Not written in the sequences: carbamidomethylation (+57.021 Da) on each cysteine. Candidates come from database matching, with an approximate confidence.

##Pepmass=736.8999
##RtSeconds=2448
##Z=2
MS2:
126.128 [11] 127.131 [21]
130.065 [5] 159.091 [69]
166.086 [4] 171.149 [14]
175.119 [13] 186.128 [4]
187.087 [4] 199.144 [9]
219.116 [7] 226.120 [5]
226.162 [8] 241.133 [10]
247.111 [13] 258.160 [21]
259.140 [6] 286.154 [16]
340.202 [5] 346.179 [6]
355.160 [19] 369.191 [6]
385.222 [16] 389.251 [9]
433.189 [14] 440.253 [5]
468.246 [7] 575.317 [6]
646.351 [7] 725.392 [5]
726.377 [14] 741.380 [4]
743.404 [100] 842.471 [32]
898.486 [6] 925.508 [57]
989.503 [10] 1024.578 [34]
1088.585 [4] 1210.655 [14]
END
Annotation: {"imm(W)": 159.09, "a2": 171.15, "y1": 175.12, "b2": 199.14, "int VM[Oxidation]-CO": 219.12, "int PAG": 226.12, "int VM[Oxidation]": 247.11, "int VW-CO": 258.16, "y2-NH3": 259.14, "int VW": 286.15, "int VM[Oxidation]V": 346.18, "int PAGE": 355.16, "b3": 385.22, "y3": 389.25, "int WVM[Oxidation]": 433.19, "int PAGEI": 468.25, "y5": 575.32, "y6": 646.35, "y7-H2O": 725.39, "y7-NH3": 726.38, "y7": 743.40, "y8": 842.47, "b8": 898.49, "y9-CH4SO": 925.51, "y9": 989.50, "y10-CH4SO": 1024.58, "y10": 1088.59, "y11-CH4SO": 1210.66}
Plausible peptides:
#1 VVWVM[Oxidation]VPAGEITR (confidence 0.99)
Mass error: -0.3 ppm; Share of listed intensity explained: 86%; Bond coverage: 9 of 12; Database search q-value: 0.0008; Precursor neutral mass: 1471.785 Da

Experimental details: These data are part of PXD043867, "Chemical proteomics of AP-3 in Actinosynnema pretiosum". The biological material was derived from Actinosynnema pretiosum. Experimental condition: strain: ATCC 31280; material: mycelium cell lysate; genotype: wild type; extract: photoaffinity probe pull-down, streptavidin enrichment; tmt mix: dead-YNE control probe (126) and QG-YNE AP-3 probe (127). Protease: trypsin. Fragment spectra were generated by HCD and measured on Orbitrap Fusion Lumos.